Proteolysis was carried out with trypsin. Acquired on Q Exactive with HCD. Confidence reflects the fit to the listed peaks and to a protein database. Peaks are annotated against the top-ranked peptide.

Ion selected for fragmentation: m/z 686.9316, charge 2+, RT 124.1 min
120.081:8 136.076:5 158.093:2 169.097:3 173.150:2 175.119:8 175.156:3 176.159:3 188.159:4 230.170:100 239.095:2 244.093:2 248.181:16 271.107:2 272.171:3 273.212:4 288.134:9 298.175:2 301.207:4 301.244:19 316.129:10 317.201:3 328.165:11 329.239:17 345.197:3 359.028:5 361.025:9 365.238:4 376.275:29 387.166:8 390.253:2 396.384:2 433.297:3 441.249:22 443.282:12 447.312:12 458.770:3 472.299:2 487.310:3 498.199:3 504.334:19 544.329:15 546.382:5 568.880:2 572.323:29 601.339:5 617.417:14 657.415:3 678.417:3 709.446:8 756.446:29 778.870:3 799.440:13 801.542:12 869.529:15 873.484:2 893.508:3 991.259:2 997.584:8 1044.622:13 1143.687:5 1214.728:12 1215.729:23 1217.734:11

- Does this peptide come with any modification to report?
  Yes, modified as follows: a TMT 6/10/11-plex tag on the N-terminus and a TMT 6/10/11-plex tag on K8.

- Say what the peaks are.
  376.275 (y1) | 504.334 (y2) | 617.417 (y3) | 801.542 (y5) | 1044.622 (y7) | 329.239 (b1) | 443.282 (b2) | 572.323 (b3) | 756.446 (b5) | 869.529 (b6) | 997.584 (b7) | 487.310 (y2-NH3) | 301.244 (a1) | 544.329 (a3) | 678.417 (parent-NH3(2+)) | 230.170 (cleaved tag)

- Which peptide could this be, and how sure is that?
  [TMT6plex]-VNELAIQK[TMT6plex]
Match probability: 0.99